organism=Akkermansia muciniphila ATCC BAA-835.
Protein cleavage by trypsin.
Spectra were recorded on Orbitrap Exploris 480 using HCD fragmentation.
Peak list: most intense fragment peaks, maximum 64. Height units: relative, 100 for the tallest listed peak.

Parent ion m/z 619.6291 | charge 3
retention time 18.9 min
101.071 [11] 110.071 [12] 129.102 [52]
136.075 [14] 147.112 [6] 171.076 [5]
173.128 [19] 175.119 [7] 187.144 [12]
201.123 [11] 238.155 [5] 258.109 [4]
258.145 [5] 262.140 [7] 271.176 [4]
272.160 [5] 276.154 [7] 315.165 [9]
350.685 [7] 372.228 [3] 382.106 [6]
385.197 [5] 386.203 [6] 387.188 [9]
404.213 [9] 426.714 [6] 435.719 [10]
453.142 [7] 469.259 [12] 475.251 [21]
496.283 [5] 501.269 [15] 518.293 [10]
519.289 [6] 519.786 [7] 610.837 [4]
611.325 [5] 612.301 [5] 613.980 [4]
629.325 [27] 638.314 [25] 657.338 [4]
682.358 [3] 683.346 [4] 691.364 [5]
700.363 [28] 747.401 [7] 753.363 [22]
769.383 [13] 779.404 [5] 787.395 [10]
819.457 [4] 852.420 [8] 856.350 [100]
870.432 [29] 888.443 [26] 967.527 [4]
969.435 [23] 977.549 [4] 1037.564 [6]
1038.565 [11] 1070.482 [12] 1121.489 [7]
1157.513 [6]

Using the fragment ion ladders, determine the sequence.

Converting the precursor at m/z 619.6291 (3+) to neutral mass gives 1855.865 Da.

Reading the y ions from the C-terminus, with water plus a proton (19.018) as the start:
y1 147.112: +128.094 = K
y2 276.154: +129.042 = E
y3 404.213: +128.059 = Q
y4 475.251: +71.038 = A
y5 638.314: +163.063 = Y
y7 856.350: +218.036 = a gap, perhaps C + D
y8 969.435: +113.085 = L/I
y9 1070.482: +101.047 = T
y10 1157.513: +87.031 = S
Last y -> MH+ (whole peptide): 699.36 = a gap, left open

Take a proton (1.007) as the start and read the b series from the N-terminus:
b? 271.176: +270.169 = a gap, left open
b? 372.228: +101.052 = T
b? 501.269: +129.041 = E
b? 629.325: +128.056 = Q
b? 700.363: +71.038 = A
b? 787.395: +87.032 = S
b? 888.443: +101.048 = T

That gives [gap 270.169]TEQASTL[gap 218.036]YAQEK; these steps do not settle the rest. I and L are not distinguished.

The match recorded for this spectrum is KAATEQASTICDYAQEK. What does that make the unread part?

The gap of 270.169 is KAA, calculated 270.169.
The gap of 218.036 is CD, calculated 218.036.
Whole peptide: calculated 1855.862 Da, measured 1855.865.

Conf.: very strong, 99%
Annotated peaks: 101.071 immonium Q | 129.102 y1-H2O | 136.075 immonium Y | 147.112 y1 | 258.109 EQ internal | 258.145 y2-H2O | 271.176 b3 | 276.154 y2 | 315.165 b6^2 | 350.685 b7^2 | 372.228 b4 | 382.106 CDY internal | 385.197 b8-H2O^2 | 386.203 y3-H2O | 387.188 y3-NH3 | 404.213 y3 | 435.719 b9-H2O^2 | 453.142 CDYA internal | 475.251 y4 | 501.269 b5 | 612.301 b6-NH3 | 629.325 b6 | 638.314 y5 | 682.358 b7-H2O | 700.363 b7 | 769.383 b8-H2O | 787.395 b8 | 856.350 y7 | 870.432 b9-H2O | 888.443 b9 | 969.435 y8 | 1070.482 y9 | 1157.513 y10
Likely also present: TVAFKASSALKD (2+), giving 201.123 b2 | 262.140 y2 | 272.160 b3 | 691.364 y7 | 819.457 y8 | 1037.564 y10